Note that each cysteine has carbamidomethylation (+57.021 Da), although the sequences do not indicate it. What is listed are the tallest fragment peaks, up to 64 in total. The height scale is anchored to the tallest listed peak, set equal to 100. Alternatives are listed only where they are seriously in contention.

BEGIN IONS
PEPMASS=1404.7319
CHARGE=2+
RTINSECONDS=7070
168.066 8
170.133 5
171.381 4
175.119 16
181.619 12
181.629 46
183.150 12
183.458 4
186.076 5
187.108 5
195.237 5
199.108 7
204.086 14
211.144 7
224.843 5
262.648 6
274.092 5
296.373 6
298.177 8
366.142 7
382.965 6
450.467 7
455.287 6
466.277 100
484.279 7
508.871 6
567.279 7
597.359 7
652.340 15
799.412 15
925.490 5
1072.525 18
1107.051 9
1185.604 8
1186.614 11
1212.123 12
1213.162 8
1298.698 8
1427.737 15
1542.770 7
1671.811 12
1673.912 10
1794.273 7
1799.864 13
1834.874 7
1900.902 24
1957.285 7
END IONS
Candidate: LSVSPLPTLTQEDELLCLFGEPPPR 0.99
Molecular formula: C126H202N30O40S
Precursor mass error: +2.7 ppm
Explained intensity: 58%
Cleavages seen: 14 of 24
Observed mass: 2807.449 Da
Residues the ladder does not order: L1-P5, P7-L9, C17-L18, G20-E21
Ion assignments: 175.119 y1, 183.150 internal PL-28, 187.108 internal SV, 199.108 internal PT, 211.144 internal PL, 298.177 internal SPL, 466.277 y4, 484.279 b5, 597.359 b6, 652.340 y6, 799.412 y7, 1072.525 y9, 1185.604 y10, 1186.614 y10+i, 1298.698 y11, 1427.737 y12, 1542.770 y13, 1671.811 y14, 1799.864 y15, 1900.902 y16

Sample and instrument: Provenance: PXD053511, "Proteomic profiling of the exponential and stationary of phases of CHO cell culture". The sample originates from Cricetulus griseus. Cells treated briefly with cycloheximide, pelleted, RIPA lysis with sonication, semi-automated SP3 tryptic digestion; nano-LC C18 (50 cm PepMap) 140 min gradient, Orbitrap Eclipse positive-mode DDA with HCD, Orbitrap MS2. Experimental condition: strain: CHO-K1GS (non-antibody producing); material: cell pellet; medium: CD FortiCHO with 4 mM L-glutamine; treatment: cycloheximide before harvest; dose: 100 µg/ml for 5 min; time: 96 h (exponential phase). Proteolysis: trypsin. Precursors were fragmented using HCD; instrument: Orbitrap Eclipse.